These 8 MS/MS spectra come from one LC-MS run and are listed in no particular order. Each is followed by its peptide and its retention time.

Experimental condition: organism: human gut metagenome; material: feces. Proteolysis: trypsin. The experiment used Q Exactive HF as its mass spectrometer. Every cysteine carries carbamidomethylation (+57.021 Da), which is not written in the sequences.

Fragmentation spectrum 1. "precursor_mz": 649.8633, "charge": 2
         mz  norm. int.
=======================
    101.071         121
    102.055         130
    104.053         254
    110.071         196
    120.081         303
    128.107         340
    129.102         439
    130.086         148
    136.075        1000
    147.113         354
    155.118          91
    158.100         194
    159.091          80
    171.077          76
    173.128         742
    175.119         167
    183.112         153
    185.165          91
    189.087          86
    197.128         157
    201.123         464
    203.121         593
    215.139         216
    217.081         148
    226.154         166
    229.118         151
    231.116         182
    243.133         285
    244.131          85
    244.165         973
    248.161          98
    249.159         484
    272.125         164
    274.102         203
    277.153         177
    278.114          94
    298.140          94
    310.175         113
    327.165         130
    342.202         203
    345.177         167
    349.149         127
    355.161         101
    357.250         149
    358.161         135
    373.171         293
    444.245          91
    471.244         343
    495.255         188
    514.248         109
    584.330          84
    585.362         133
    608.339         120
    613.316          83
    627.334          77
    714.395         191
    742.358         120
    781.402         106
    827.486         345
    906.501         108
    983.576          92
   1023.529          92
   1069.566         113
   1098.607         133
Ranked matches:
1) VTDGVLEVEIPK (near certain, 99%)
Assignments: immonium E = 102.055; y1-H2O = 129.102; y1-NH3 = 130.086; y1 = 147.113; a2 = 173.128; b2-H2O = 183.112; b2 = 201.123; y2-H2O = 226.154; y2 = 244.165; int. DGV = 272.125; int. TDG = 274.102; b3-H2O = 298.140; int. VLE = 342.202; a4 = 345.177; b4-H2O = 355.161; y3 = 357.250; int. EVE = 358.161; b4 = 373.171; int. LEVE = 471.244; y5 = 585.362; y6 = 714.395; y7 = 827.486; y9 = 983.576; y10 = 1098.607
RT: 80.7 min

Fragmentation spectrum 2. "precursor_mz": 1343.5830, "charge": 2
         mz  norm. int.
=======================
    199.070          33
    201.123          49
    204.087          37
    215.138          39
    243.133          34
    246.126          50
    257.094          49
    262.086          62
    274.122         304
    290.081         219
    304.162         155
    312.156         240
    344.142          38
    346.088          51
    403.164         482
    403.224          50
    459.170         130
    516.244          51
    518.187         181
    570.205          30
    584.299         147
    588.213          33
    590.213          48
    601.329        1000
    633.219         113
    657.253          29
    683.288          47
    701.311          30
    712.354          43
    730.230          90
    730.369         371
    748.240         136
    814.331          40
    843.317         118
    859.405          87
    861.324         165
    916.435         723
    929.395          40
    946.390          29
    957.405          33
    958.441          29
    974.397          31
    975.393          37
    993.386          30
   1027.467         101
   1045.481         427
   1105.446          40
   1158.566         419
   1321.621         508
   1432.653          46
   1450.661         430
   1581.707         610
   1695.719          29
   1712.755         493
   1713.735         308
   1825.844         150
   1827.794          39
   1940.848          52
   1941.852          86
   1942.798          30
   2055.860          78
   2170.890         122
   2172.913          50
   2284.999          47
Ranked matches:
1) ICELDDDLMMEYLEGEEPTVER (near certain, 99%)
Assignments: int. TV = 201.123; int. EL-CO = 215.138; int. EL = 243.133; a2 = 246.126; int. CE-CO = 262.086; b2 = 274.122; int. CE = 290.081; y2 = 304.162; int. LDD = 344.142; int. DDD = 346.088; b3 = 403.164; y3 = 403.224; int. LDDD = 459.170; b4 = 516.244; int. CELD = 518.187; y5-NH3 = 584.299; y5 = 601.329; y6-H2O = 712.354; y6 = 730.369; b7-H2O = 843.317; y7 = 859.405; b7 = 861.324; y8 = 916.435; b8 = 974.397; b8 isotope = 975.393; y9-H2O = 1027.467; y9 = 1045.481; b9 = 1105.446; y10 = 1158.566; y11 = 1321.621; y12-H2O = 1432.653; y12 = 1450.661; y13 = 1581.707; y14-NH3 = 1695.719; y14 = 1712.755; y15 = 1825.844; y16 = 1940.848; y16 isotope = 1941.852; y17 = 2055.860; y18 = 2170.890
RT: 115.4 min

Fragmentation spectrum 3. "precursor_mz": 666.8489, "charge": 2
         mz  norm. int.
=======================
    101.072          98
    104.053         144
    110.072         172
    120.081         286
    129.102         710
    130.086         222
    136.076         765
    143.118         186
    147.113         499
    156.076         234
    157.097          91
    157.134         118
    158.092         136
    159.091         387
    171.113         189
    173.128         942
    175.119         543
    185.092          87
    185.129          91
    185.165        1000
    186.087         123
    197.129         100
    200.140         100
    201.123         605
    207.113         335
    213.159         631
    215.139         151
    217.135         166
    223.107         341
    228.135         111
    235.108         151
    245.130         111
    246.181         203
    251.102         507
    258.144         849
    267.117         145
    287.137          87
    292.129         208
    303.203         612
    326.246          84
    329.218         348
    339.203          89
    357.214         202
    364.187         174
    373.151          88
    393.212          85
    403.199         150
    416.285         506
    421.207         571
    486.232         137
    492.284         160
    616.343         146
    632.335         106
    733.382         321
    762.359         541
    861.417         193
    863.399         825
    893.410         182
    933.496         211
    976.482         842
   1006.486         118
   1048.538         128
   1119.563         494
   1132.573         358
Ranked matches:
1) SLGVITGNTWER (near certain, 99%)
Assignments: y1-NH3 = 158.092; immonium W = 159.091; a2 = 173.128; y1 = 175.119; b2 = 201.123; b3 = 258.144; y2-NH3 = 287.137; a4 = 329.218; b4-H2O = 339.203; b4 = 357.214; y6 = 762.359; y7 = 863.399; y8 = 976.482; y10 = 1132.573
Another precursor seems to contribute: LVADSITSQLER/2 at m/z 666.36, with b2 = 213.159; y5 = 632.335; y6 = 733.382; y8 = 933.496; y10 = 1119.563
RT: 72.5 min

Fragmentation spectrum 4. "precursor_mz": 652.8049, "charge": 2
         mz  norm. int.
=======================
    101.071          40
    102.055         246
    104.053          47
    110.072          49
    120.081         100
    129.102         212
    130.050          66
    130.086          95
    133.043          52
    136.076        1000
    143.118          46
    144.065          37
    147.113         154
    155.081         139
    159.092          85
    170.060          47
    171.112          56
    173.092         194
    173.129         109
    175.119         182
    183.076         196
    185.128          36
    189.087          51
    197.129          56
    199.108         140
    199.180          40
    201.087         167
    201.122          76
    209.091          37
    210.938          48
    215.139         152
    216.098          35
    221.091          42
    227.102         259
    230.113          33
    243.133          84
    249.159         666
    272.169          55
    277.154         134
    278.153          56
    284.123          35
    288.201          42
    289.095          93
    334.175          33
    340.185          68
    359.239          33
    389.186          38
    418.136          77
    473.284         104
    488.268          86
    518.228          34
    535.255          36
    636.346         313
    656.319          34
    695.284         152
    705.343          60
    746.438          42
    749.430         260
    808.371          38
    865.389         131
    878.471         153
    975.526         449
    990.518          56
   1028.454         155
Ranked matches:
1) YIYGICQEMK (near certain, 99%)
Assignments: immonium Q = 101.071; immonium E = 102.055; immonium M = 104.053; y1-H2O = 129.102; y1-NH3 = 130.086; immonium C(cam) = 133.043; immonium Y = 136.076; y1 = 147.113; a2 = 249.159; b2 = 277.154; y2 = 278.153; int. IYG = 334.175; y3-H2O = 389.186; int. CQE = 418.136; y4-NH3 = 518.228; y4 = 535.255; y5 = 695.284; y6 = 808.371; y7 = 865.389; y8 = 1028.454
Another precursor seems to contribute: EAEPEIYNAIR/2 at m/z 652.83, with y1 = 175.119; b2 = 201.087; y2 = 288.201; y3 = 359.239; y4 = 473.284; y5 = 636.346; y6 = 749.430; y7 = 878.471; y8 = 975.526
RT: 66.2 min

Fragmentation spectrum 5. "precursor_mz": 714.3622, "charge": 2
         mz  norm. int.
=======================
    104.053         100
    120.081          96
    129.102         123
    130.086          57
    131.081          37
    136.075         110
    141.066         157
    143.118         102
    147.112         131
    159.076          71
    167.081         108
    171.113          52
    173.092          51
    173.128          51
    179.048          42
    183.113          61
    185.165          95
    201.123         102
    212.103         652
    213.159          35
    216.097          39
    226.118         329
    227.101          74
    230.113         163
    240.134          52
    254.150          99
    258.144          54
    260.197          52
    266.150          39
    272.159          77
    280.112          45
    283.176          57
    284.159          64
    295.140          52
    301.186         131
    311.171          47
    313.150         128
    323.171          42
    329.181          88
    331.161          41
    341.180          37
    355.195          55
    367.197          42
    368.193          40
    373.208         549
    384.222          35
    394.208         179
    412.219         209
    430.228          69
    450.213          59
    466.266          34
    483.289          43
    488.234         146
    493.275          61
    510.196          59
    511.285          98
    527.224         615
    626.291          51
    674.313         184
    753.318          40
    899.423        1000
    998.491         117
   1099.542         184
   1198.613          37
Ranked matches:
1) GTAVTVPQWDPEK (near certain, 99%)
Assignments: y1-H2O = 129.102; y1-NH3 = 130.086; a2 = 131.081; b2-H2O = 141.066; int. AV-CO = 143.118; y1 = 147.112; b2 = 159.076; int. AV = 171.113; int. TA = 173.092; int. VT-CO = 173.128; int. VT-H2O = 183.113; int. VT = 201.123; b3-H2O = 212.103; int. PQ = 226.118; int. PE = 227.101; b3 = 230.113; int. TAV-H2O = 254.150; y2-H2O = 258.144; int. TAV = 272.159; a4 = 301.186; b4-H2O = 311.171; b4 = 329.181; y3-H2O = 355.195; y3 = 373.208; b5-H2O = 412.219; b5 = 430.228; y7++ = 450.213; y4 = 488.234; b6-H2O = 511.285; int. PQWD = 527.224; y5 = 674.313; int. PQWDPE = 753.318; y7 = 899.423; y8 = 998.491; y9 = 1099.542; y10 = 1198.613
RT: 72.5 min

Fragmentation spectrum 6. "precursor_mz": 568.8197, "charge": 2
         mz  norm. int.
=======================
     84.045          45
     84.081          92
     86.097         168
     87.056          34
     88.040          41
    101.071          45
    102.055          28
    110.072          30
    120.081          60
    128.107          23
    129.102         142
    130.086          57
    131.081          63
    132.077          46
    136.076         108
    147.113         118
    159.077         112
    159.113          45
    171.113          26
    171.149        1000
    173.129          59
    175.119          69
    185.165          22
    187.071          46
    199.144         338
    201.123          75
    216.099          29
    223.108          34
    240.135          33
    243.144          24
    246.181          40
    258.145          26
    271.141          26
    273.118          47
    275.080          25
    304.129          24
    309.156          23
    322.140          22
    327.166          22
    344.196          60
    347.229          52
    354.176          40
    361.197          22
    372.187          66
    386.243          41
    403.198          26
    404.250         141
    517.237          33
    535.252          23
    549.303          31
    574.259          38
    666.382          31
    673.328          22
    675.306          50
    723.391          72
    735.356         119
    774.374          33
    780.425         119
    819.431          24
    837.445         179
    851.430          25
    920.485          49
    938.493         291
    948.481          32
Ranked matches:
1) VVTGGGVYGTVK (near certain, 99%)
Assignments: immonium K-NH3 = 84.081; y1-H2O = 129.102; y1-NH3 = 130.086; int. TG-CO = 131.081; immonium Y = 136.076; y1 = 147.113; int. TG = 159.077; a2 = 171.149; int. VT-CO = 173.129; b2 = 199.144; int. VT = 201.123; int. TGG = 216.099; int. VTG-H2O = 240.135; y2 = 246.181; int. VTG = 258.145; int. GGGV = 271.141; int. TGGG = 273.118; int. YGT-H2O = 304.129; int. YGT = 322.140; y3 = 347.229; y4-H2O = 386.243; y4 = 404.250; y5-H2O = 549.303; y6 = 666.382; y8 = 780.425; y9-H2O = 819.431; y9 = 837.445; y10-H2O = 920.485; y10 = 938.493
RT: 41.3 min

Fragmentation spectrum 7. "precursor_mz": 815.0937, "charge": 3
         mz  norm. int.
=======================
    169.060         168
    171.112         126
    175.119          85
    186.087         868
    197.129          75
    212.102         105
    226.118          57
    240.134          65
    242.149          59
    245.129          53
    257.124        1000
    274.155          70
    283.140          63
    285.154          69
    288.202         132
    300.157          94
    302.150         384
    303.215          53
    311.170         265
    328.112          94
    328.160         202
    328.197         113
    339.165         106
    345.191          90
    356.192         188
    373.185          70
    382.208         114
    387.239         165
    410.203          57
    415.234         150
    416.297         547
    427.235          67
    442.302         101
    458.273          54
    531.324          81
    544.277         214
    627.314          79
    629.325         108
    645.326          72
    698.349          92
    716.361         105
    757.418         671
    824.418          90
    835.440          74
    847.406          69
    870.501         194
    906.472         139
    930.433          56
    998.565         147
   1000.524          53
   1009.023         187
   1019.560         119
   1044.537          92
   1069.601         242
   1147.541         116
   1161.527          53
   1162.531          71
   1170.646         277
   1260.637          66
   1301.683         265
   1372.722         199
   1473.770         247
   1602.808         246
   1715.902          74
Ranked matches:
1) ANAVAPGFIETAMTAQLPEDIRK (near certain, 99%)
Assignments: b2-NH3 = 169.060; int. AV = 171.112; b2 = 186.087; int. APG = 226.118; int. QL = 242.149; b3 = 257.124; int. NAV = 285.154; int. PGF = 302.150; y2 = 303.215; a4 = 328.197; b4-NH3 = 339.165; b4 = 356.192; int. APGF = 373.185; b5-NH3 = 410.203; int. PGFI = 415.234; y3 = 416.297; y4 = 531.324; int. PGFIE = 544.277; int. PGFIET = 645.326; y6 = 757.418; y7 = 870.501; y8 = 998.565; y18++ = 1009.023; y19++ = 1044.537; y9 = 1069.601; y10 = 1170.646; y11 = 1301.683; y12 = 1372.722; y13 = 1473.770; y14 = 1602.808; y15 = 1715.902
RT: 110.0 min

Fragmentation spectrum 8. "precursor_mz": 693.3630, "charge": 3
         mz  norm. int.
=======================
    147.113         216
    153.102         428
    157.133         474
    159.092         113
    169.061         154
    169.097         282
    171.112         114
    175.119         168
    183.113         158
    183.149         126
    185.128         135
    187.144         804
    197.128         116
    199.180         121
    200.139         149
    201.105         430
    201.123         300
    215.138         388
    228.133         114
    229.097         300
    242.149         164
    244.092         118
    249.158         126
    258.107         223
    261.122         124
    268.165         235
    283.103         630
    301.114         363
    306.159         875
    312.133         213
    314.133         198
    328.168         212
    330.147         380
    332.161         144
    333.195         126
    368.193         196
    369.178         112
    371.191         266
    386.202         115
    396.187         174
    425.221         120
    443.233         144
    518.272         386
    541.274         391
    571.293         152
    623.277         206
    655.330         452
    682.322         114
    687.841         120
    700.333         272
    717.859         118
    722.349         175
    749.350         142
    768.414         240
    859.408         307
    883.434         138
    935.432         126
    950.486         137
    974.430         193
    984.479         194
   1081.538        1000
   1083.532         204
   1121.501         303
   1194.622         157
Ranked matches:
1) ALPMTLQELPTDIHGQWK (near certain, 99%)
Assignments: y1 = 147.113; a2 = 157.133; immonium W = 159.092; b2 = 185.128; int. PTD = 314.133; y5++ = 328.168; int. PMT = 330.147; y2 = 333.195; int. LQE = 371.191; int. LPMT = 443.233; y4 = 518.272; y9++ = 541.274; int. PMTLQ = 571.293; y5 = 655.330; int. PMTLQE = 700.333; y12-NH3++ = 717.859; y6 = 768.414; y7 = 883.434; y8 = 984.479; y9 = 1081.538; y10 = 1194.622
RT: 104.3 min